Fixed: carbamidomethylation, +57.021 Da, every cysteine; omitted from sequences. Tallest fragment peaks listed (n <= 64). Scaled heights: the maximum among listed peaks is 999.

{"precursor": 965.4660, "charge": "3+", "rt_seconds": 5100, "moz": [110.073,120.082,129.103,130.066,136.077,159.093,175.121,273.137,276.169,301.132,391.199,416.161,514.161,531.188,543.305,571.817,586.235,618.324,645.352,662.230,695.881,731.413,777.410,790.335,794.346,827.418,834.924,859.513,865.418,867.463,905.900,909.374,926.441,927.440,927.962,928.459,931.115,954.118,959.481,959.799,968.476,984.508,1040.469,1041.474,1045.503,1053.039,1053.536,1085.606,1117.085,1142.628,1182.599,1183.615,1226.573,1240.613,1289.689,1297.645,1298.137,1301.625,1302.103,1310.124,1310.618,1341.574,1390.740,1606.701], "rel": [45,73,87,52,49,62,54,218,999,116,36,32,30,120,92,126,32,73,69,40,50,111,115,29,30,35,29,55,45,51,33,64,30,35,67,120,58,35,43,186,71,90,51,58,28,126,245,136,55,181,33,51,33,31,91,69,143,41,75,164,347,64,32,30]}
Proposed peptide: NWDDMKHLWDYTFGPEKLNIDTR
Confidence: 99%
Lower-ranked matches: none in contention
Modifications: none | Monoisotopic mass: 2893.3494 Da | Share of listed intensity explained: 85% | Residues whose order the peaks leave open: N1-W2, P15-E16, N19-I20
Assigned peaks: 175.12: y1, 276.17: y2, 391.20: y3, 618.32: y5, 731.41: y6, 859.51: y7, 1085.61: y9, 543.31: y9++, 1142.63: y10, 571.82: y10++, 1289.69: y11, 645.35: y11++, 1390.74: y12, 695.88: y12++, 777.41: y13++, 834.92: y14++, 927.96: y15++, 984.51: y16++, 1053.04: y17++, 1117.09: y18++, 1182.60: y19++, 1297.65: y21++, 301.13: b2, 416.16: b3, 531.19: b4, 662.23: b5, 790.34: b6, 1040.47: b8, 1341.57: b10, 1310.12: b21++, 514.16: b4-NH3, 909.37: b7-H2O, 794.35: b12-H2O++, 273.14: a2, 959.80: p-NH3+++, 110.07: imm. H, 120.08: imm. F, 136.08: imm. Y, 159.09: imm. W, 928.46: y15++ iso1, 1041.47: b8 iso1, 1053.54: y17++ iso1, 1298.14: y21++ iso1, 1310.62: b21++ iso1

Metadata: Taxonomy: Homo sapiens. The protease here was trypsin. Fragmented by HCD.